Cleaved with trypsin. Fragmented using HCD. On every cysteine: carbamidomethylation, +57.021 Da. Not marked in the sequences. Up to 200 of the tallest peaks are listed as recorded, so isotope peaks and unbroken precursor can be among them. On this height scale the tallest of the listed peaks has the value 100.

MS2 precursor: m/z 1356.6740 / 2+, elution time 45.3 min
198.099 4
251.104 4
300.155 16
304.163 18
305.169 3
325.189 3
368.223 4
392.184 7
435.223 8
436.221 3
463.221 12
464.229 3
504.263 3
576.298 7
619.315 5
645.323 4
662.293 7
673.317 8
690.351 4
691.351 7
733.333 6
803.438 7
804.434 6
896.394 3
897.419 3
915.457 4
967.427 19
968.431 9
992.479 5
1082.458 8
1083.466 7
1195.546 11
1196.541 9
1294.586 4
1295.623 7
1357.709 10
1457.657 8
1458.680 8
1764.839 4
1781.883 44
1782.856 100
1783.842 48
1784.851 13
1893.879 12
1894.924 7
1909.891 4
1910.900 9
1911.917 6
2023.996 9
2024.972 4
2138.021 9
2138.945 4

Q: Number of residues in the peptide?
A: A total of 23 residues.

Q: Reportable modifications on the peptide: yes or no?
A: Negative.

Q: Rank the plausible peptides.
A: AIDYLNLQPNLYVIDAYAGWDER (very high)

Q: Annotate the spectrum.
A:
* 304.163 = y2
* 662.293 = y5
* 733.333 = y6
* 896.394 = y7
* 967.427 = y8
* 1082.458 = y9
* 1195.546 = y10
* 1294.586 = y11
* 1457.657 = y12
* 1781.883 = y15
* 1909.891 = y16
* 300.155 = b3
* 463.221 = b4
* 576.298 = b5
* 690.351 = b6
* 803.438 = b7
* 1764.839 = y15-NH3
* 673.317 = b6-NH3
* 435.223 = a4
* 325.189 = int. PNL
* 392.184 = int. IDY
* 305.169 = y2 isotope
* 464.229 = b4 isotope
* 804.434 = b7 isotope
* 968.431 = y8 isotope
* 1083.466 = y9 isotope
* 1196.541 = y10 isotope
* 1910.900 = y16 isotope
* 1911.917 = y16 2nd isotope